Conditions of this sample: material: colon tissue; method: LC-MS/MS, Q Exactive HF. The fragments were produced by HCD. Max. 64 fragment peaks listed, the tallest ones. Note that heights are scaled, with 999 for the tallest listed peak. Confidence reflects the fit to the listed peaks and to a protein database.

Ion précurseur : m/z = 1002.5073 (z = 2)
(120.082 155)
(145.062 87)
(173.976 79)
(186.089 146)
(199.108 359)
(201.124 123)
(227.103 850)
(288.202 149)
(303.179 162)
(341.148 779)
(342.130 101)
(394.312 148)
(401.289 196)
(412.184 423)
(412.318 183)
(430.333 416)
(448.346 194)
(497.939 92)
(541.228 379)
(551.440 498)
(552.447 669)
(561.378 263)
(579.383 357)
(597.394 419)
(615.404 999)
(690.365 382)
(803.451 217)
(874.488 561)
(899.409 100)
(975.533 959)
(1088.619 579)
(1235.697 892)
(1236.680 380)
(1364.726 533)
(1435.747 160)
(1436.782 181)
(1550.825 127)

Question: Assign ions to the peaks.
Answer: 120.082 (imm. F) | 201.124 (a(2)) | 288.202 (y(2)) | 341.148 (int PEN) | 342.130 (int DPE) | 401.289 (y(3)) | 412.184 (int PENA) | 541.228 (int PENAE) | 690.365 (y(5)) | 803.451 (y(6)) | 874.488 (y(7)) | 975.533 (y(8)) | 1088.619 (y(9)) | 1235.697 (y(10)) | 1364.726 (y(11)) | 1435.747 (y(12))

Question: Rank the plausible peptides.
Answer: IDPENAEFLTALC(cam)ELRL [very high]

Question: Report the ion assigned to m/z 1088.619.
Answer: What appears at m/z 1088.619 is y(9), namely the last 9 residues (LTALCELRL), charge 1+.